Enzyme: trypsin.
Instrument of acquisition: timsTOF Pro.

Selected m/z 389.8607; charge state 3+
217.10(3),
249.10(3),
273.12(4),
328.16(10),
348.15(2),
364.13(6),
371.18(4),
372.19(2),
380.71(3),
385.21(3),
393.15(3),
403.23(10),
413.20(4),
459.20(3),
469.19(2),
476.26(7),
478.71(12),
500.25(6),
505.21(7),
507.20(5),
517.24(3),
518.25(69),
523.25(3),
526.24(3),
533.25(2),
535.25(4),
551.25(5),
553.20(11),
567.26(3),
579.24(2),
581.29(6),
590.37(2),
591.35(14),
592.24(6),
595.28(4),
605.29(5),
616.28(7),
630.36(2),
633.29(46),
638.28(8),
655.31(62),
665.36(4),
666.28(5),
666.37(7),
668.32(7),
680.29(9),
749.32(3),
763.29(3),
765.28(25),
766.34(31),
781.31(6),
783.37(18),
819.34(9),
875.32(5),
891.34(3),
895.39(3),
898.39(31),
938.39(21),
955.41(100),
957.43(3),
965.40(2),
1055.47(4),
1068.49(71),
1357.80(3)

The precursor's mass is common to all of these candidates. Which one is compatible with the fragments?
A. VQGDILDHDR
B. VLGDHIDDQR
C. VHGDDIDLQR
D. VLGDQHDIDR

Choose D, VLGDQHDIDR. Matched b and y ions: 3 for A, 5 for B, 1 for C and 9 for D.

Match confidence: 99%
Ion assignments: {"y5++": 328.16, "b4+": 385.21, "y3+": 403.23, "y4+": 518.25, "y9-NH3++": 526.24, "b6-NH3+": 633.29, "y5-NH3+": 638.28, "y5+": 655.31, "y6-NH3+": 766.34, "y6+": 783.37, "y7+": 898.39, "y8-NH3+": 938.39, "y8+": 955.41, "y9+": 1068.49}